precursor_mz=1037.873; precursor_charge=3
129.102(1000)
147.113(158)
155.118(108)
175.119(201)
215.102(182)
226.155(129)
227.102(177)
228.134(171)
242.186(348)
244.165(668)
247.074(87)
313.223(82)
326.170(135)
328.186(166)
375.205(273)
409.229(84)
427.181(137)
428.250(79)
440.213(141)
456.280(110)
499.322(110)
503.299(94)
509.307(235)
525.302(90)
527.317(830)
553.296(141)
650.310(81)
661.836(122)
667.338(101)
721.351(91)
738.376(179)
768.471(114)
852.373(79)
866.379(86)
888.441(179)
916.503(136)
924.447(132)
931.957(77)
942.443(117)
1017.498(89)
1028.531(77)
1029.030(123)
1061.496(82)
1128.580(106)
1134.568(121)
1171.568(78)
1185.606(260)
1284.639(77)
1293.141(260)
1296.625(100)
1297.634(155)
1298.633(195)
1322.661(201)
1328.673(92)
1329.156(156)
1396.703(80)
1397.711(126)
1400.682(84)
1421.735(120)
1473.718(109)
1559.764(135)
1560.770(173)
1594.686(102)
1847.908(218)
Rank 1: VDIKAPEVNLNAPDVDVHGPDWNLKMPK, probability 99%
Modifications: none | Elemental formula: C139H219N37O42S | Organism: Homo sapiens | Stretches of unproven order: V1-D2, P6-A12, P13-D16, P20-D21, W22-L24
Matched peaks: 129.10 y1-H2O, 147.11 y1, 215.10 b2, 226.16 y2-H2O, 227.10 internal-PE, 228.13 internal-NL, 242.19 internal-IK, 244.17 y2, 313.22 internal-IKA, 326.17 internal-PEV, 328.19 b3, 375.21 y3, 427.18 internal-PDVD, 428.25 internal-DIKA, 440.21 internal-PEVN, 456.28 b4, 499.32 a5, 503.30 y4, 509.31 b5-H2O, 527.32 b5, 553.30 internal-PEVNL, 661.84 y11^2, 667.34 internal-PEVNLN, 916.50 y7, 1128.58 y9, 1185.61 y10, 1284.64 y23-NH3^2, 1293.14 y23^2, 1322.66 y11, 1421.74 y12, 1847.91 y16

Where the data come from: The sample derives from Homo sapiens. Experimental condition: clinical group: histologically normal; time: fetal; material: testis; extract: basic reversed-phase peptide fractionation; method: basic reversed-phase fractionation, LTQ Orbitrap Elite; fraction: 29. Protease used: trypsin. Fragmentation type: HCD.